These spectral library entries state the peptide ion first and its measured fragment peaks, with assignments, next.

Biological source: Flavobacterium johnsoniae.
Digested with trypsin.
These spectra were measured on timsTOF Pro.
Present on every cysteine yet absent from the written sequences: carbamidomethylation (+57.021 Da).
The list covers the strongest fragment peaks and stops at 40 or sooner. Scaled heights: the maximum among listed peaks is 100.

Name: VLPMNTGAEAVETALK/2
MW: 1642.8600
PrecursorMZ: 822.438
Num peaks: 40
330.17 2 internal VET
364.18 2
406.22 2
444.19 3 internal PMNT
508.26 2
527.29 13
541.34 2
543.28 2
544.28 2
555.22 2
572.31 3
675.31 4
681.31 2
695.35 3 b7-H2O
699.35 4
701.30 3
707.31 3
707.36 4 y14-H2O^2+
708.35 8
713.37 9 b7
731.43 4 y7
813.43 3 precursor-H2O^2+
814.93 2
824.44 3
827.40 2
829.41 4
860.47 3 y8
868.47 2
869.46 4
871.40 3
988.53 7 y10
1016.54 3
1049.50 4
1089.58 7 y11
1117.55 2
1203.62 11 y12
1334.66 3 y13
1431.71 100 y14
1431.72 3
1544.79 13 y15
P(correct): 99%

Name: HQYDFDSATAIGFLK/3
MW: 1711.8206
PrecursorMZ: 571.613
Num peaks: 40
242.18 8
256.17 9
260.19 8
372.15 8
389.22 27 internal AIGF
403.13 7
404.66 8
407.27 8 y3
429.19 14 b3
459.69 7
464.28 33 y4
500.74 10
511.20 7
524.72 8
533.72 7
544.22 36 b4
545.73 11
550.73 8
565.61 7 precursor-H2O^3+
566.28 18
577.37 43 y5
648.41 67 y6
657.87 12
681.31 9
688.44 7
691.28 65 b5
691.88 15
700.89 17
736.43 7
749.46 100 y7
758.47 64
801.42 9
806.30 25 b6
806.32 20
822.51 8
871.56 13
875.34 34 b7-H2O
893.34 31 b7
964.38 17 b8
1513.86 33
P(correct): 99%